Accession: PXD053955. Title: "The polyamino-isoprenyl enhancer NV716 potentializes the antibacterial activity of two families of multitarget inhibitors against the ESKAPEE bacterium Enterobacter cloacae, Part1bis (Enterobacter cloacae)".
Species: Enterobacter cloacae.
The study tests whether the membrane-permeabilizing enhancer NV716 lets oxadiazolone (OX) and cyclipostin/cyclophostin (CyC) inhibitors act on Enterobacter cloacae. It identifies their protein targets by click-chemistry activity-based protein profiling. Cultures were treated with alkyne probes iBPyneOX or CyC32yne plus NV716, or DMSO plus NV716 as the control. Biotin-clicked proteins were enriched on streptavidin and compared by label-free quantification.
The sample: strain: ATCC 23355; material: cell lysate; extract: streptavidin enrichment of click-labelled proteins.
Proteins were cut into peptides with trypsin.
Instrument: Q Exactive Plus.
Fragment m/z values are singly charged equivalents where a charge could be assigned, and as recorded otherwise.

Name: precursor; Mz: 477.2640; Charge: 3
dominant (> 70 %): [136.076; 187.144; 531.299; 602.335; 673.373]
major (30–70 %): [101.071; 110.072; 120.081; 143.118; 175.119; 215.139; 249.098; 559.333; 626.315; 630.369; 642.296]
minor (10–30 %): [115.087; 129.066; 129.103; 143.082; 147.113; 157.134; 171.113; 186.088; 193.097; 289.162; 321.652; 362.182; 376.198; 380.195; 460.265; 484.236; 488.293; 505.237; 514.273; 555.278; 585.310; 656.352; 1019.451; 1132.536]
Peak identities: y5 = 673.373, y1 = 175.119, imm(Q) = 101.071, y5-NH3 = 656.352, b5 = 514.273
Top candidate: SARQASRQWLAR 0.90
Mods: none
Formula: C60H100N24O17
Calculated monoisotopic mass: 1428.7698 Da
Error: +0.2 ppm
Explained intensity: 14%
Backbone bonds with an ion: 3 of 11
Source protein: Glycosyltransferase family 2 protein (HWQ14_06400, A0A7H8UCI3)
Protein positions: 294-305
Precursor neutral mass: 1428.770 Da
Residues whose order the peaks leave open: S1-A5, S6-R7, Q8-A11